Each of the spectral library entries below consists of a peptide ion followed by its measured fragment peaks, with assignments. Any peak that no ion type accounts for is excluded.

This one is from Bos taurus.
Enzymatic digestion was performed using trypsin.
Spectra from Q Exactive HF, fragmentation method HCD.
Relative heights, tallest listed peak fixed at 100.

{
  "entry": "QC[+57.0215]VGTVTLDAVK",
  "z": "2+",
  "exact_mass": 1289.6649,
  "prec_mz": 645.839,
  "mzs": [903.513,636.822,272.070,147.113,841.414,1002.583,129.102,956.439,289.098,414.233,745.453,432.250,317.218,130.086,1027.482,246.182,271.087,627.289,330.165,371.137,885.492,846.501],
  "intensities": [100.0,97.4,79.2,76.1,62.8,45.0,41.8,38.5,36.7,36.6,29.1,29.1,28.8,25.7,25.4,25.3,20.9,20.3,20.2,19.8,19.6,18.1],
  "assignment": ["y9","parent-H2O²⁺","b2-NH3","y1","b8-H2O","y10","y1-H2O","b9-H2O","b2","y4-H2O","y7","y4","y3","y1-NH3","b10-H2O","y2","b2-H2O","b6-H2O","internal TLD","b3-NH3","y9-H2O","y8"]
}
Reliability: very high, 99%

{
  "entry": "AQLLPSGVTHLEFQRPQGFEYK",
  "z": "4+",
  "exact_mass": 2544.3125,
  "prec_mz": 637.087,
  "mzs": [200.103,707.355,120.081,313.188,183.076,147.113,110.071,1060.533,1012.011,890.443,310.177,968.490,839.919,386.183,136.076,129.103,675.342,771.391,130.086,1003.503,579.293,258.146,714.850,242.115,675.006,645.999,296.159],
  "intensities": [100.0,66.6,56.4,48.9,30.8,29.9,27.0,26.6,26.2,25.0,21.8,20.0,19.4,18.3,16.2,15.6,15.5,14.6,8.7,8.4,8.3,8.3,8.3,8.1,7.2,7.1,6.6],
  "assignment": ["b2","y18³⁺","imm(F)","b3","b2-NH3","y1","imm(H)","y18²⁺","y17²⁺","y14²⁺","y2","y16²⁺","y13²⁺","y6²⁺","imm(Y)","y1-H2O","y17³⁺ M+1","y12²⁺","y1-NH3","y17-NH3²⁺","internal PSGVTH","internal GVT","y11²⁺","internal PSG","y17³⁺","y16³⁺","b3-NH3"]
}
Reliability: very high, 99%

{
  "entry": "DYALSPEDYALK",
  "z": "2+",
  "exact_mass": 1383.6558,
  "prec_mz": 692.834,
  "mzs": [251.102,279.097,350.134,922.450,835.418,1035.533,342.129,1106.569,136.076,576.226,609.326,157.133,147.113,418.212,185.128,235.108,331.233,776.347,689.310,505.188,463.216,272.161,738.367,260.196,429.157,129.102,227.102,261.087,758.332,748.352,904.444,185.093,199.109,550.252,461.730,207.114,817.408,130.086],
  "intensities": [100.0,87.5,57.0,51.5,47.6,18.2,13.8,12.0,11.9,11.2,7.7,7.3,7.1,7.0,7.0,6.4,6.4,6.1,5.6,5.2,5.1,5.0,4.4,4.1,4.1,4.0,3.7,3.1,3.1,2.8,2.7,2.3,2.3,2.2,1.8,1.7,1.7,1.6],
  "assignment": ["a2","b2","b3","y8","y7","y9","internal PED","y10","imm(Y)","internal PEDYA","y5","internal AL-CO","y1","y7²⁺","internal AL","internal YA","y3","b7","internal PEDYAL","internal PEDY","b4","internal ALS","y6","y2","internal SPED","y1-H2O","internal PE","b2-H2O","b7-H2O","a7","y8-H2O","internal SP","internal PE-CO","b5","y8²⁺","internal YA-CO","y7-H2O","y1-NH3"]
}
Reliability: very high, 99%

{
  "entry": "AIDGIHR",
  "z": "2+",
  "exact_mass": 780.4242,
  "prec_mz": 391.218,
  "mzs": [597.308,157.133,482.281,175.119,110.071,185.128,312.177,580.282,295.150,158.092,579.293,299.161,229.118,241.647,710.390,425.260,465.257,112.086,201.124,355.698,300.155,423.195,382.209,308.168,346.693],
  "intensities": [100.0,90.9,51.4,37.5,14.2,13.4,10.7,8.6,7.7,6.2,5.1,4.1,4.0,3.8,3.7,3.5,3.5,3.3,2.9,2.8,2.6,2.4,1.8,1.6,1.4],
  "assignment": ["y5","a2","y4","y1","imm(H)","b2","y2","y5-NH3","y2-NH3","y1-NH3","y5-H2O","y5²⁺","internal ID","y4²⁺","y6","y3","y4-NH3","imm(R-NH3)","internal ID-CO","y6²⁺","b3","internal DGIH","parent-H2O²⁺","internal GIH","y6-H2O²⁺"]
}
Reliability: very high, 99%